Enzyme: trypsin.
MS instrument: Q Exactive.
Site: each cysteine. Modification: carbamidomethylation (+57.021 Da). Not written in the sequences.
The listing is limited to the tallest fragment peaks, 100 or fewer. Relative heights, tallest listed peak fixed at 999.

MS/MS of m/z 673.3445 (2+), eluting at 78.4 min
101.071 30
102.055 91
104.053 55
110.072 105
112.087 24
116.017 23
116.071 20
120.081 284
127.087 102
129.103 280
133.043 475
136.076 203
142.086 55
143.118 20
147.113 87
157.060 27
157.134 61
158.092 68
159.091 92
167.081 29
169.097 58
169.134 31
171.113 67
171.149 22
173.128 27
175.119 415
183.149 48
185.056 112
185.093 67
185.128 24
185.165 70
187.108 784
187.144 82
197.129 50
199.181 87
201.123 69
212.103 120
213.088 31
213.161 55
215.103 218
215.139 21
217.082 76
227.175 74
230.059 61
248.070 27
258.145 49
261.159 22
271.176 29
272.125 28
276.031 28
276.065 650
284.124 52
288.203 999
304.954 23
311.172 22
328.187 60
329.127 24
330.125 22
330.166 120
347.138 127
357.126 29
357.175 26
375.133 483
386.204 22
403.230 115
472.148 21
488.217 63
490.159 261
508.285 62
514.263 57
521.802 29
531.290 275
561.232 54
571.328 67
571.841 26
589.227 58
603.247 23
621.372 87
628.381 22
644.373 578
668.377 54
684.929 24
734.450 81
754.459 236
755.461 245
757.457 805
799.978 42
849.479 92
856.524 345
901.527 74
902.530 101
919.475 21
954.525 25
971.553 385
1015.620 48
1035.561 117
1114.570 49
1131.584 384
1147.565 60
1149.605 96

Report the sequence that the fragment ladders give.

The precursor appears at m/z 673.3445 with charge 2+; its neutral mass is 1344.674 Da.

y series (read from the C-terminus; start 19.018, water plus a proton):
y1 175.119: +156.101 = R
y2 288.203: +113.084 = L/I
y3 403.230: +115.027 = D
y4 531.290: +128.060 = Q
y5 644.373: +113.083 = L/I
y6 757.457: +113.084 = L/I
y7 856.524: +99.067 = V
y8 971.553: +115.029 = D
y9 1131.584: +160.031 = C(+57.02)
From the final y ion to the full peptide (MH+): 214.10 = a gap (could be D + V, in either order)

b ladder, starting at 1.007 for a proton, read from the N-terminus:
b2 215.103: +214.096 = a gap (could be D + V, in either order)
b3 375.133: +160.030 = C(+57.02)
b4 490.159: +115.026 = D
b5 589.227: +99.068 = V

Combined: <214.096>CDVLLQDLR. These steps give only the mass of each gap. L = Leu or Ile.

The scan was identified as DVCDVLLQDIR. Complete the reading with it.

DV accounts for the 214.096 gap (calc. 214.095).
Whole peptide: calculated 1344.671 Da, measured 1344.674.

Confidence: 99%
Explained peaks: 175.119 is y1 | 288.203 is y2 | 403.230 is y3 | 531.290 is y4 | 644.373 is y5 | 757.457 is y6 | 856.524 is y7 | 971.553 is y8 | 1131.584 is y9 | 215.103 is b2 | 375.133 is b3 | 490.159 is b4 | 589.227 is b5 | 158.092 is y1-NH3 | 271.176 is y2-NH3 | 386.204 is y3-NH3 | 514.263 is y4-NH3 | 954.525 is y8-NH3 | 357.126 is b3-H2O | 472.148 is b4-H2O | 187.108 is a2 | 347.138 is a3 | 561.232 is a5 | 185.165 is int VL-CO | 199.181 is int LL-CO | 213.161 is int VL | 227.175 is int LL | 248.070 is int CD-CO | 276.065 is int CD | 328.187 is int DVL | 357.175 is int LQD | 488.217 is int CDVL | 101.071 is imm(Q) | 112.087 is imm(R-NH3) | 133.043 is imm(C(cam))